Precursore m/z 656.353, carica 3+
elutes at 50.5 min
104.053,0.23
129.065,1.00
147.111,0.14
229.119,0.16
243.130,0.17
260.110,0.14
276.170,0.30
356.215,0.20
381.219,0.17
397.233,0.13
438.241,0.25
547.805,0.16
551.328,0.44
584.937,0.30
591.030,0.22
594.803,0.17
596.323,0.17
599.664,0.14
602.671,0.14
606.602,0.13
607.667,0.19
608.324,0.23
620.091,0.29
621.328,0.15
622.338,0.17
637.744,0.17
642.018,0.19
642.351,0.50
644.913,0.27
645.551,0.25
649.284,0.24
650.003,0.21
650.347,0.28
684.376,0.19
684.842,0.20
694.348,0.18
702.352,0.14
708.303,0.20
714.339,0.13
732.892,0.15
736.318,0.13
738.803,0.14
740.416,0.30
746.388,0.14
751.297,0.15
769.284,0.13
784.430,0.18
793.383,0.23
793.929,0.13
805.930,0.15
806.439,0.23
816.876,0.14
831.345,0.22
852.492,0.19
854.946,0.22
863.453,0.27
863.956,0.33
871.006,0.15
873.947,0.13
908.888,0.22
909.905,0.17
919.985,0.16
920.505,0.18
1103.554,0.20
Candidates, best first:
#1 GALDMLTK(carb)VMALELGPHK, 0.80
Ion assignments:
104.053,0.23 <M immonium>
129.065,1.00 <b2+>
147.111,0.14 <y1+>
229.119,0.16 <none>
243.130,0.17 <none>
260.110,0.14 <none>
276.170,0.30 <y5++>
356.215,0.20 <internal-LEL>
381.219,0.17 <y3+>
397.233,0.13 <y7++>
438.241,0.25 <y4+>
547.805,0.16 <y10++>
551.328,0.44 <y5+>
584.937,0.30 <none>
591.030,0.22 <none>
594.803,0.17 <none>
596.323,0.17 <none>
599.664,0.14 <none>
602.671,0.14 <none>
606.602,0.13 <none>
607.667,0.19 <none>
608.324,0.23 <none>
620.091,0.29 <none>
621.328,0.15 <none>
622.338,0.17 <none>
637.744,0.17 <none>
642.018,0.19 <none>
642.351,0.50 <none>
644.913,0.27 <none>
645.551,0.25 <none>
649.284,0.24 <none>
650.003,0.21 <none>
650.347,0.28 <prec-H2O+++>
684.376,0.19 <none>
684.842,0.20 <none>
694.348,0.18 <none>
702.352,0.14 <b7+>
708.303,0.20 <none>
714.339,0.13 <none>
732.892,0.15 <none>
736.318,0.13 <none>
738.803,0.14 <none>
740.416,0.30 <y13++>
746.388,0.14 <none>
751.297,0.15 <none>
769.284,0.13 <none>
784.430,0.18 <none>
793.383,0.23 <none>
793.929,0.13 <b15++>
805.930,0.15 <y14++>
806.439,0.23 <none>
816.876,0.14 <none>
831.345,0.22 <none>
852.492,0.19 <none>
854.946,0.22 <y15-NH3++>
863.453,0.27 <y15++>
863.956,0.33 <y15++ 13C>
871.006,0.15 <none>
873.947,0.13 <none>
908.888,0.22 <none>
909.905,0.17 <none>
919.985,0.16 <y16++>
920.505,0.18 <none>
1103.554,0.20 <b10+>

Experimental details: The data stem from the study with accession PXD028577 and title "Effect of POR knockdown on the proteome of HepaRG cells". This sample is of Homo sapiens origin. Proteomic effects of CRISPR/Cas9-mediated POR knockdown in the human hepatic cell line HepaRG were studied. Two independent POR knockdown lines were compared with a vector control line using label-free LC-MS/MS, with three biological replicates each. The sample: strain: HepaRG; material: differentiated HepaRG cells; genotype: vector control. Digestion of the proteins employed trypsin. Data were collected on 6550 iFunnel Q-TOF LC/MS.